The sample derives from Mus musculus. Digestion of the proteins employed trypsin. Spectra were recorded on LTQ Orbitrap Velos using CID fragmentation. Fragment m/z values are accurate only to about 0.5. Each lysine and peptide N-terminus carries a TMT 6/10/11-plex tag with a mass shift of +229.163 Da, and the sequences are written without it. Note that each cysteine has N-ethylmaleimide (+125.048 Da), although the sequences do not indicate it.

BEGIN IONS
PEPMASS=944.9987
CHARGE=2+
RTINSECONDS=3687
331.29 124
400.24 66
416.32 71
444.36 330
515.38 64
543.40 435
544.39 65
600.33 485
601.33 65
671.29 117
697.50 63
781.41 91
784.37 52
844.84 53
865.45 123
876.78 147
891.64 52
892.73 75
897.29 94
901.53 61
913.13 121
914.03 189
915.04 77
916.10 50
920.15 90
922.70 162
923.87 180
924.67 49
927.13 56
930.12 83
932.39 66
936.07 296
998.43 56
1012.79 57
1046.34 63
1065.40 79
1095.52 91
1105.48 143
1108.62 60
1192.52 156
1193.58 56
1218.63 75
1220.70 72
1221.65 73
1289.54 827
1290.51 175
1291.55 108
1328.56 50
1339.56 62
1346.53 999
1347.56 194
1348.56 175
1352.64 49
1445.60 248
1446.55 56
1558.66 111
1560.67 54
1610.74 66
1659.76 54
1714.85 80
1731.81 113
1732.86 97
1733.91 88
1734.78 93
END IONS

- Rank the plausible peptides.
  TLVGPPPPSYTCFR, probability 0.99

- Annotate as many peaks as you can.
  [(331.29, "b1"), (416.32, "a2"), (444.36, "b2"), (515.38, "a3"), (543.40, "b3"), (544.39, "b3 iso1"), (600.33, "b4"), (601.33, "b4 iso1"), (697.50, "b5"), (891.64, "b7"), (936.07, "prec-H2O++"), (998.43, "y7"), (1095.52, "y8"), (1192.52, "y9"), (1193.58, "y9 iso1"), (1220.70, "b10-H2O"), (1221.65, "b10-NH3"), (1289.54, "y10"), (1290.51, "y10 iso1"), (1328.56, "y11-H2O"), (1339.56, "b11"), (1346.53, "y11"), (1347.56, "y11 iso1"), (1445.60, "y12"), (1446.55, "y12 iso1"), (1558.66, "y13"), (1714.85, "b13")]

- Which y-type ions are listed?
  y7, y8, y9, y10, y11, y12 and y13.